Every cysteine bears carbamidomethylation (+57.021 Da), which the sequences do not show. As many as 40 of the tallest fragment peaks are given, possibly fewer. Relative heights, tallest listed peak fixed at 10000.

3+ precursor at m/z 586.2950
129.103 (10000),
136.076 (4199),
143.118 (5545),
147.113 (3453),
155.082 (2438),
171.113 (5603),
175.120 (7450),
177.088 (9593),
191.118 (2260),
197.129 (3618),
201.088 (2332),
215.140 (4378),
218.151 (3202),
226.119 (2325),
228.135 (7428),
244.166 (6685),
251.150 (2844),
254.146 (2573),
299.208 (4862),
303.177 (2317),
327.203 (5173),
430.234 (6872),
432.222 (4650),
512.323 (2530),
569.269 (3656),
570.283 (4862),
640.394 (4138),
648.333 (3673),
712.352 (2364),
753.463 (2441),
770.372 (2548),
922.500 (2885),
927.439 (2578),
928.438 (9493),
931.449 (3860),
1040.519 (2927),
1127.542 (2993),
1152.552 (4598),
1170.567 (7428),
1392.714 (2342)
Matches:
* VAGVVAEAESADREPVSA: highly likely
PTMs: none | Explained intensity: 24% | Source protein: N,N'-diacetyllegionaminic acid synthase (legI, A0ABY3Z0E1) | Location: 293-310 | Species: Streptomyces rimosus | Measured neutral mass: 1755.863 Da
Annotated peaks: 143.118: a2; 171.113: b2; 177.088: y2; 228.135: b3; 299.208: a4; 327.203: b4; 931.449: y9

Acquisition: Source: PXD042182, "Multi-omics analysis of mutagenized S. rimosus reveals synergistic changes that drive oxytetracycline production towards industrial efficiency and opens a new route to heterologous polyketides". In terms of species, the sample is from Streptomyces rimosus subsp. rimosus. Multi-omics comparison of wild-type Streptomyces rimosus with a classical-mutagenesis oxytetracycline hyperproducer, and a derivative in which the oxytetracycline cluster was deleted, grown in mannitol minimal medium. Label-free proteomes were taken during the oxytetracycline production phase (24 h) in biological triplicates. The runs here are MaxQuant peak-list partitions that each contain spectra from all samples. The sample: material: cells. Protein cleavage by trypsin. The experiment used Q Exactive HF as its mass spectrometer. Fragments with a clear isotope pattern were recalculated as singly charged ions.